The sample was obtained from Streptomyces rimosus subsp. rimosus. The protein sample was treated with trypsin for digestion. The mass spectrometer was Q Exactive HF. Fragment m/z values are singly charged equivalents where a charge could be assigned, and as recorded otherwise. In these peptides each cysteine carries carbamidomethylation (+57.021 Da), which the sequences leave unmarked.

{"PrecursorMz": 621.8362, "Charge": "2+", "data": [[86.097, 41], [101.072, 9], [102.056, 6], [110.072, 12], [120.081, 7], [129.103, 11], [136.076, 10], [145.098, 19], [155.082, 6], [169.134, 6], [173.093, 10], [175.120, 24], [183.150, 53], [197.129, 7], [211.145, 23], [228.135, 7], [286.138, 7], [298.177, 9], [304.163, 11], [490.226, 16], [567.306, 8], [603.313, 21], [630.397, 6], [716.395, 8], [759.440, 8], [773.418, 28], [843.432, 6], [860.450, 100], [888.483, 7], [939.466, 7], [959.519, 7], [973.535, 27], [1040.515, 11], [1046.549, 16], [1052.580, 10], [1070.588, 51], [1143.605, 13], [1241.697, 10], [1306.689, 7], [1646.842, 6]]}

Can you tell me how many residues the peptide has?
It contains 12 residues.

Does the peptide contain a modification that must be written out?
None to report.

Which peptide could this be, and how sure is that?
TAPLSGLLGEER
Reliability: 0.99

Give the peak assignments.
86.10 is imm(L/I), 102.06 is imm(E), 145.10 is a2, 155.08 is b2-H2O, 173.09 is b2, 175.12 is y1, 183.15 is internal PL-CO, 211.15 is internal PL, 298.18 is internal PLS, 304.16 is y2, 490.23 is y4, 603.31 is y5, 716.40 is y6, 773.42 is y7, 843.43 is y8-NH3, 860.45 is y8, 973.54 is y9, 1052.58 is y10-H2O, 1070.59 is y10

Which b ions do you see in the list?
b2.

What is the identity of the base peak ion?
Assignment for m/z 860.450: y8, i.e. the last 8 residues (SGLLGEER), charge 1+.

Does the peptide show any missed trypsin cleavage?
None.